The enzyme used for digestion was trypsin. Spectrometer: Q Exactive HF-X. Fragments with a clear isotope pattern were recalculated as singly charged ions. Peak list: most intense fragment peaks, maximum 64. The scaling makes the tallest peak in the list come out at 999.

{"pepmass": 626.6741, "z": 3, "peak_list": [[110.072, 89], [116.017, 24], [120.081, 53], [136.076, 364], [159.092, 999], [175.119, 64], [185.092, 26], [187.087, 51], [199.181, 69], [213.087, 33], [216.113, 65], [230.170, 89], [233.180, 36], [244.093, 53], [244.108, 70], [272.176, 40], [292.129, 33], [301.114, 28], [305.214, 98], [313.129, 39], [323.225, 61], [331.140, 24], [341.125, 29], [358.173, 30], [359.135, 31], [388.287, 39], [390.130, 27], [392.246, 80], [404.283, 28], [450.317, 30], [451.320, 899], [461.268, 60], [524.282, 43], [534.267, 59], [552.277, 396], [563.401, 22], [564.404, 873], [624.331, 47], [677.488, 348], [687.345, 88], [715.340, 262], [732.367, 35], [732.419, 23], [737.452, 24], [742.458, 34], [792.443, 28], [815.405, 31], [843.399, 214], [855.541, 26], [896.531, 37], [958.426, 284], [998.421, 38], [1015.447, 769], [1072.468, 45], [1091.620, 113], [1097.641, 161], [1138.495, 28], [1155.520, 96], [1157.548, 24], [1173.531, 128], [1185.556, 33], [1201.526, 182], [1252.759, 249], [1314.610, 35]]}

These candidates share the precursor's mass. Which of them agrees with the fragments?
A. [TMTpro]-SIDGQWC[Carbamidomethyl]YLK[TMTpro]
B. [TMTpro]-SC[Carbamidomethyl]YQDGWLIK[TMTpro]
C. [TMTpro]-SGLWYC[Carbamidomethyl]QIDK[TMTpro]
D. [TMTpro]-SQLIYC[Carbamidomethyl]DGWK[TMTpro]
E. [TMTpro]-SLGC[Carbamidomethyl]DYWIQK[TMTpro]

The answer is B. A count of matched b and y ions gives 5 for A, 11 for B, 2 for C, 2 for D and 3 for E.

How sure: 0.99
Peak annotations:
ion	m/z
imm. Y	136.08
imm. W	159.09
internal GW-CO	216.11
internal QD	244.09
internal GW	244.11
internal YQ	292.13
internal QDG	301.11
intact tag	305.21
internal DGW	359.14
b1	392.25
y1	451.32
a2	524.28
b2-H2O	534.27
b2	552.28
y2	564.40
y3	677.49
a3	687.35
b3	715.34
a4	815.41
b4	843.40
b5	958.43
b6-NH3	998.42
b6	1015.45
a7	1173.53
b7	1201.53
b8	1314.61